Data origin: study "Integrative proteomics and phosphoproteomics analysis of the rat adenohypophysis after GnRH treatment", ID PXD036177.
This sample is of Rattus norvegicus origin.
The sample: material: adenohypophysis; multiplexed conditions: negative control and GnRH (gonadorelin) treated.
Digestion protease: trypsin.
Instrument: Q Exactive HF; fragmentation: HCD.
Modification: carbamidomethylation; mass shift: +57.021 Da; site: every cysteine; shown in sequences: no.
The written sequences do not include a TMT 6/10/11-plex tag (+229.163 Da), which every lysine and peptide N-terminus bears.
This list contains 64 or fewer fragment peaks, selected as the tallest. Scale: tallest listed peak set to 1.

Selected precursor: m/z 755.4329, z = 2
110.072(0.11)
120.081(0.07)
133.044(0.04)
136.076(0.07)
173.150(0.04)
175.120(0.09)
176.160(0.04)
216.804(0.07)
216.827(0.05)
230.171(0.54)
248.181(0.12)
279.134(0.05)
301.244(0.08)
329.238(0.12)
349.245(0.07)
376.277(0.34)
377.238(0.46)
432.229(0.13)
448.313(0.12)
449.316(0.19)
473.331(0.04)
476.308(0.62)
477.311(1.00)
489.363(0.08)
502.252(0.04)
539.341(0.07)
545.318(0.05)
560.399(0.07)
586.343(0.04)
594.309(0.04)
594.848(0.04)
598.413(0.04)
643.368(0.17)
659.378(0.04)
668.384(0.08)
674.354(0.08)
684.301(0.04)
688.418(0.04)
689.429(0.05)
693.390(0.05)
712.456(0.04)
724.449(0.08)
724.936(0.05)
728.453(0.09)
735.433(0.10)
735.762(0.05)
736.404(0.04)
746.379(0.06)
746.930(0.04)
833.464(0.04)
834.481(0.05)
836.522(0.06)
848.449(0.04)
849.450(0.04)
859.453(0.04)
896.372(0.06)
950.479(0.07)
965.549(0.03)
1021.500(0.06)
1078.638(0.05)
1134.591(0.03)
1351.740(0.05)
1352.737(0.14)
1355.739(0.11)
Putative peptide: SDLEFEALK (confidence 99%)
Theoretical neutral mass: 1508.8492 Da
Mass error: +1.4 ppm
Intensity explained: 25%
Cleavages seen: 7 of 8
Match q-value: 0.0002
Source protein: WD repeat-containing protein 44 (Wdr44, Q9R037)
Species: Rattus norvegicus
Observed mass: 1508.851 Da
Annotation:
120.081  Imm-F
230.171  intact tag
376.277  y1
432.229  b2
489.363  y2
545.318  b3
560.399  y3
674.354  b4
689.429  y4
746.930  precursor-NH3++
836.522  y5
950.479  b6
965.549  y6
1021.500  b7
1078.638  y7
1134.591  b8